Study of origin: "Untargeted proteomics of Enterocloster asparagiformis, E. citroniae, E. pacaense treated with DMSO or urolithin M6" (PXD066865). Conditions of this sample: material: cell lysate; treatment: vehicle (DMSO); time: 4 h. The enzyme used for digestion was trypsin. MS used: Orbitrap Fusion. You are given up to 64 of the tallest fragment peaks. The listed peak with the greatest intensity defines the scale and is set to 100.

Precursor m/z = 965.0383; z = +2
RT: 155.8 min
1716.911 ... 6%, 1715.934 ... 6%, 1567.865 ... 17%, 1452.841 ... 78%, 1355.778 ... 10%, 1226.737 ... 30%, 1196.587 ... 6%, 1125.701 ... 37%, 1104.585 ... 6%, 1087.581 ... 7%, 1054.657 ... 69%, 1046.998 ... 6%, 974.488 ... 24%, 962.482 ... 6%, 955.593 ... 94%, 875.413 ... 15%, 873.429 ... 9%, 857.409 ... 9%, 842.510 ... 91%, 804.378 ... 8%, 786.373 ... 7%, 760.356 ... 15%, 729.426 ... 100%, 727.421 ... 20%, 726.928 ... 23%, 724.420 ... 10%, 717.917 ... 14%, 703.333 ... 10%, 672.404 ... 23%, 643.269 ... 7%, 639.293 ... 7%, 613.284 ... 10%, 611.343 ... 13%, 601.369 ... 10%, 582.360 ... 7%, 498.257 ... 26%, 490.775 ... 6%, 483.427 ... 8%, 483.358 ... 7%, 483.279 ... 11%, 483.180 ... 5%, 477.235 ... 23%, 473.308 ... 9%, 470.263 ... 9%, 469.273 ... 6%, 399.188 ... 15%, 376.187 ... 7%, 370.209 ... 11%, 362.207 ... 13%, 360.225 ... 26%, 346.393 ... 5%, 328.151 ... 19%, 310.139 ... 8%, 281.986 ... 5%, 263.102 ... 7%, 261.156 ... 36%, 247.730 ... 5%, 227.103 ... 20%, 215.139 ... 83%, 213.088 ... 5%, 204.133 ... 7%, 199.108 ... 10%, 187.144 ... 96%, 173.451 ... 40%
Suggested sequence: TLFDPETAVILGAQIVGGK
Assignment confidence: 0.99
Alternative assignments: -
Modifications: none; Molecular formula: C88H145N21O27; Error: +0.1 ppm; Explained intensity: 82%; Bond coverage: 16 of 18; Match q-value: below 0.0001; Observed mass: 1928.062 Da; Residues whose order the peaks leave open: T1-L2, G18-K19
Annotated peaks:
y2+ 204.13
y3+ 261.16
y4+ 360.23
y5+ 473.31
y6+ 601.37
y7+ 672.40
y8+ 729.43
y9+ 842.51
y10+ 955.59
y11+ 1054.66
y12+ 1125.70
y13+ 1226.74
y14+ 1355.78
y15+ 1452.84
y15++ 726.93
y16+ 1567.87
b2+ 215.14
b3+ 362.21
b4+ 477.24
b6+ 703.33
b7+ 804.38
b8+ 875.41
b9+ 974.49
y15-H2O++ 717.92
b7-H2O+ 786.37
b8-H2O+ 857.41
a2+ 187.14
internal PE-CO 199.11
internal DP 213.09
internal PE 227.10
internal FD 263.10
internal PET-H2O 310.14
internal PET 328.15
internal LGAQ 370.21
internal LFD 376.19
internal PETA 399.19
internal PETAV 498.26
internal PETAVI 611.34